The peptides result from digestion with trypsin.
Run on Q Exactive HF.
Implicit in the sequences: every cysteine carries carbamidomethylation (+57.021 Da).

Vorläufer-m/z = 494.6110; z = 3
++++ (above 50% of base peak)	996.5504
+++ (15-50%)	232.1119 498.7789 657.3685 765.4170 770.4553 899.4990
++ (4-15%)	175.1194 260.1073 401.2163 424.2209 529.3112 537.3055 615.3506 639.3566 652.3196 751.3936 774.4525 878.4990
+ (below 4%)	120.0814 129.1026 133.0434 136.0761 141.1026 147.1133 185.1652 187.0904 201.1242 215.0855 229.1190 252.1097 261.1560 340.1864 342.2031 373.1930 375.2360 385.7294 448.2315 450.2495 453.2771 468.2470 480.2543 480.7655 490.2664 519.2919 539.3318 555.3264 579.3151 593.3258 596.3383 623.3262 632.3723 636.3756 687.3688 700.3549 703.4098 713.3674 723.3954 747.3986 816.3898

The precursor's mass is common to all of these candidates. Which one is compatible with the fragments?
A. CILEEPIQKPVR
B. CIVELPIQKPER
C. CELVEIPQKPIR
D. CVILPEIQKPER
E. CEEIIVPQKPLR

Answer: D (CVILPEIQKPER). Count of matched b and y ions: 1 for A, 8 for B, 1 for C, 13 for D and 1 for E.

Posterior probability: 0.99
Ions assigned: {"133.04": "a1", "175.12": "y1", "232.11": "a2", "260.11": "b2", "340.19": "internal LPE", "373.19": "b3", "385.73": "y6++", "401.22": "y3", "450.25": "y7++", "468.25": "internal PEIQ", "490.27": "y8-NH3++", "498.78": "y8++", "529.31": "y4", "555.33": "y9++", "596.34": "internal PEIQK", "639.36": "y5-H2O", "657.37": "y5", "770.46": "y6", "899.50": "y7", "996.55": "y8"}